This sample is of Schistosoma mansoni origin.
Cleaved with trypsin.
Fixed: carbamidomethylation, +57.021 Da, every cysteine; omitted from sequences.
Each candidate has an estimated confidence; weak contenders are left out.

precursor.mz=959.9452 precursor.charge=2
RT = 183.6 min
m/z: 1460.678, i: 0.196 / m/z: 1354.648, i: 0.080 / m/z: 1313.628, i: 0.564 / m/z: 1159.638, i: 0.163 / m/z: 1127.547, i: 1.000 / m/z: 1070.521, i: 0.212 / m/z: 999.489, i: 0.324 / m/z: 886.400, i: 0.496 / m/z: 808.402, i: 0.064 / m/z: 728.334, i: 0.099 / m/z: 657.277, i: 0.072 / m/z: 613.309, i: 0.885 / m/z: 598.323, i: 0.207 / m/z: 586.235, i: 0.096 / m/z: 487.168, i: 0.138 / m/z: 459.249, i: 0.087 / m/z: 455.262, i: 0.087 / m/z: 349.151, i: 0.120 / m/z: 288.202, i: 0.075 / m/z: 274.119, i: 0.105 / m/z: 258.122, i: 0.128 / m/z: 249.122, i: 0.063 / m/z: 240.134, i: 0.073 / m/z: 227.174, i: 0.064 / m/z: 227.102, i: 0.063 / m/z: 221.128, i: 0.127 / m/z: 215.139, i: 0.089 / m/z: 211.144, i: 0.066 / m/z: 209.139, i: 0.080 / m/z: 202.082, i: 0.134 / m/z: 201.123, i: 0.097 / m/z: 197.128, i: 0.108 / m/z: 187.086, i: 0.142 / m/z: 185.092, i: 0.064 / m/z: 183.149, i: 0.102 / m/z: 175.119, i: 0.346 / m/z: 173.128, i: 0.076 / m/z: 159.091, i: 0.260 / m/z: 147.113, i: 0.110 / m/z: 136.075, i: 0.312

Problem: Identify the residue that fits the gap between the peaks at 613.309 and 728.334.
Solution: They sit 115.025 apart, and that matches aspartate (D) (residue mass 115.027).

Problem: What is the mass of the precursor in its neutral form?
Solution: Neutral mass = 2 × (m/z − 1.00728) = 1917.876 Da.

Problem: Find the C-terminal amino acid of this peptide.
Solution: It is arginine (R).

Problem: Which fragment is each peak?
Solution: 175.119: y1 +R, 613.309: y5, 728.334: y6 +D, 886.400: y8 +GT, 999.489: y9 +L, 1070.521: y10 +A, 1127.547: y11 +G, 1313.628: y12 +W, 1460.678: y13 +F, 258.122: b2 +AW, 202.082: int SN, 274.119: int WS, 349.151: int SNF, 136.075: imm. Y, 159.091: imm. W

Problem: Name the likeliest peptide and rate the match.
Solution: AWSNFWGALGTDGFYAR
ID confidence: almost certain

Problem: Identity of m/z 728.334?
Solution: m/z 728.334 represents y6, namely the last 6 residues (DGFYAR), charge 1+.